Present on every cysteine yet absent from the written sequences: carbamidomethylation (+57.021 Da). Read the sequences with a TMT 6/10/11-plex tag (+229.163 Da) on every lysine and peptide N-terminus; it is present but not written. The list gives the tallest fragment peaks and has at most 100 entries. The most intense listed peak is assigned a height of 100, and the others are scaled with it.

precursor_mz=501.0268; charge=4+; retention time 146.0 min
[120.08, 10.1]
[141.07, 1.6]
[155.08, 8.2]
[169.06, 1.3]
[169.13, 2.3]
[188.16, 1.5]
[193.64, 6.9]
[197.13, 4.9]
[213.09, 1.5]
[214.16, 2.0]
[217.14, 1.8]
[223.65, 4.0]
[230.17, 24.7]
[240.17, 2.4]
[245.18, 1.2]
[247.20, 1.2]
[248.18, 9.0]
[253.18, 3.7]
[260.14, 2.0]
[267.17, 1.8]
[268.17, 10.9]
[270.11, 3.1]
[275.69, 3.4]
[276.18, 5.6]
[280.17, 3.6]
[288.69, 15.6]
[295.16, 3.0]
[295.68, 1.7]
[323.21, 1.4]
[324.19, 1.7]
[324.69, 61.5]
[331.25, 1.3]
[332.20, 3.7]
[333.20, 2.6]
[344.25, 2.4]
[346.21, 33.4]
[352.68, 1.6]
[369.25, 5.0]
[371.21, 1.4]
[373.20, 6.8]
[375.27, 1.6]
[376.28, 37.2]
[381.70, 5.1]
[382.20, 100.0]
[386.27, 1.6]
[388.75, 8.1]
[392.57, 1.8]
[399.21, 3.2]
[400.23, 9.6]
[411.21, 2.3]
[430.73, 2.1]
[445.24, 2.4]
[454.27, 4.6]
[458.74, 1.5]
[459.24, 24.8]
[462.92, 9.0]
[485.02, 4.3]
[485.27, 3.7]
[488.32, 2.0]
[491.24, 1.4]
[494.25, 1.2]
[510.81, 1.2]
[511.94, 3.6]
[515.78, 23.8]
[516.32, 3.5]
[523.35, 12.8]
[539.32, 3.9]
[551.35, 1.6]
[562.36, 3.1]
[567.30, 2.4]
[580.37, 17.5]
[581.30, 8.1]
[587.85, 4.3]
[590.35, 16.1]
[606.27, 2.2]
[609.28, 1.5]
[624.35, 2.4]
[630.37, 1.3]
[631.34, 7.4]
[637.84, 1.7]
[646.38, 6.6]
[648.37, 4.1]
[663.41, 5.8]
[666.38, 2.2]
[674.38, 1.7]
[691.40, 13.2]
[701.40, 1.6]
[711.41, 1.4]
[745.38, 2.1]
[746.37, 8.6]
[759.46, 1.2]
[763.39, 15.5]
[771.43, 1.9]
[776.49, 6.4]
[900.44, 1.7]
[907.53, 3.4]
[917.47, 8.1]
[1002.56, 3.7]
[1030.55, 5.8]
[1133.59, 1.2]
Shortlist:
* RFDDPGLMLM[Oxidation]GFK - 80%
* RFDDPGLM[Oxidation]LMGFK - 10%
Protein match: X-ray repair cross-complementing protein 6 (XRCC6, P12956)
Location: 339-351
Protein's organism: Homo sapiens
What each peak is (top candidate): 376.28 (y1), 523.35 (y2), 580.37 (y3), 386.27 (b1), 193.64 (b1^2), 267.17 (b2^2), 648.37 (b3), 324.69 (b3^2), 763.39 (b4), 382.20 (b4^2), 430.73 (b5^2), 917.47 (b6), 459.24 (b6^2), 1030.55 (b7), 515.78 (b7^2), 581.30 (b8^2), 637.84 (b9^2), 562.36 (y3-H2O), 663.41 (y4-CH4SO), 776.49 (y5-CH4SO), 907.53 (y6-CH4SO), 516.32 (b2-NH3), 631.34 (b3-NH3), 745.38 (b4-H2O), 746.37 (b4-NH3), 373.20 (b4-H2O^2), 900.44 (b6-NH3), 1002.56 (a7), 485.02 (precursor-CH4SO^4), 155.08 (int(PG)), 213.09 (int(DP)), 268.17 (int(PGL)), 270.11 (int(DPG)), 399.21 (int(PGLM)), 120.08 (imm F), 230.17 (whole tag), 485.27 (precursor-CH4SO^4 M+1)

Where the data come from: Species sampled: Homo sapiens. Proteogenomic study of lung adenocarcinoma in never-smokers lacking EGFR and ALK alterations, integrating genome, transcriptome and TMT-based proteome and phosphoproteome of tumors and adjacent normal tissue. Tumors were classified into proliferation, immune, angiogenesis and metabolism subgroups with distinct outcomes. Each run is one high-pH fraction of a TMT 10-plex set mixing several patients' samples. The sample: material: lung tissue; clinical group: never-smoker lung adenocarcinoma without EGFR or ALK alteration; extract: tryptic peptides, high-pH reversed-phase fraction, global proteome; fraction: 23. Digestion protease: trypsin. Recorded with HCD fragmentation (instrument: Q Exactive).